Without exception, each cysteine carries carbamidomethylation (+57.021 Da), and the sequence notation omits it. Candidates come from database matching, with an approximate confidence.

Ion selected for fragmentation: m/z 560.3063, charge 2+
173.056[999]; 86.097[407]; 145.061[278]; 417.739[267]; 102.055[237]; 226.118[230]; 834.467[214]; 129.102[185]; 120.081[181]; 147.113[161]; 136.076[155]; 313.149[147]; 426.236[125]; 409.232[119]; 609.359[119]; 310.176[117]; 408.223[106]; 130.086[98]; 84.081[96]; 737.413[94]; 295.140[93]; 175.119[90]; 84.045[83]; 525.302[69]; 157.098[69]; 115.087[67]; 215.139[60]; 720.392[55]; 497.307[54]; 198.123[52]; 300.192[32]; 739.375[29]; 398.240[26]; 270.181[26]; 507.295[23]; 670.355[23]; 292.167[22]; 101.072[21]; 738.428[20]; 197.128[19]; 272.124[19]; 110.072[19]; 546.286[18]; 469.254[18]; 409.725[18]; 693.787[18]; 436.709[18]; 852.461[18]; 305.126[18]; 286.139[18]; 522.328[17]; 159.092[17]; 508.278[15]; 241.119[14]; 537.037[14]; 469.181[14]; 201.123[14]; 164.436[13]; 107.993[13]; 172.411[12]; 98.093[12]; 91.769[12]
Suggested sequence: (carb)-ELPQSIVYK
Certainty: high
Lower-ranked matches: none
Chemical formula: C51H82N12O16
Calculated mass: 1118.5972 Da
Backbone bonds with an ion: 7 of 8
Stretches of unproven order: I6-V7
Assigned peaks:
173.056[999] [b1]; 86.097[407] [imm. L/I]; 145.061[278] [a1]; 417.739[267] [y7^2]; 102.055[237] [imm. E]; 226.118[230] [internal PQ]; 834.467[214] [y7]; 129.102[185] [y1-18]; 120.081[181] [?]; 147.113[161] [y1]; 136.076[155] [imm. Y]; 313.149[147] [internal PQS]; 426.236[125] [internal LPQS]; 409.232[119] [?]; 609.359[119] [y5]; 310.176[117] [y2]; 408.223[106] [?]; 130.086[98] [y1-17]; 84.081[96] [imm. K-17]; 737.413[94] [y6]; 295.140[93] [internal PQS-18]; 175.119[90] [?]; 84.045[83] [imm. E-18]; 525.302[69] [internal PQSIV]; 157.098[69] [?]; 115.087[67] [?]; 215.139[60] [?]; 720.392[55] [y6-17]; 497.307[54] [?]; 198.123[52] [internal PQ-28]; 300.192[32] [internal SIV]; 739.375[29] [?]; 398.240[26] [?]; 270.181[26] [?]; 507.295[23] [?]; 670.355[23] [?]; 292.167[22] [y2-18]; 101.072[21] [imm. Q]; 738.428[20] [?]; 197.128[19] [?]; 272.124[19] [?]; 110.072[19] [?]; 546.286[18] [?]; 469.254[18] [?]; 409.725[18] [?]; 693.787[18] [?]; 436.709[18] [?]; 852.461[18] [?]; 305.126[18] [?]; 286.139[18] [b2]; 522.328[17] [y4]; 159.092[17] [?]; 508.278[15] [?]; 241.119[14] [?]; 537.037[14] [?]; 469.181[14] [?]; 201.123[14] [internal SI]; 164.436[13] [?]; 107.993[13] [?]; 172.411[12] [?]; 98.093[12] [?]; 91.769[12] [?]

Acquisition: In terms of species, the sample is from Homo sapiens. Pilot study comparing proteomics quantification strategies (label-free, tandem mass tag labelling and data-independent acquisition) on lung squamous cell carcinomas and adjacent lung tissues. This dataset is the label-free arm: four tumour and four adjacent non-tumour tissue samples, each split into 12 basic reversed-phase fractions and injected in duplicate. Recorded for this sample: material: lung tissue; clinical group: lung squamous cell carcinoma tumor; method: label-free LC-MS/MS, Q Exactive, basic reversed-phase fractionation; fraction: bRPLC fraction 10. The peptides come from proteins digested with trypsin. Fragmentation technique: HCD.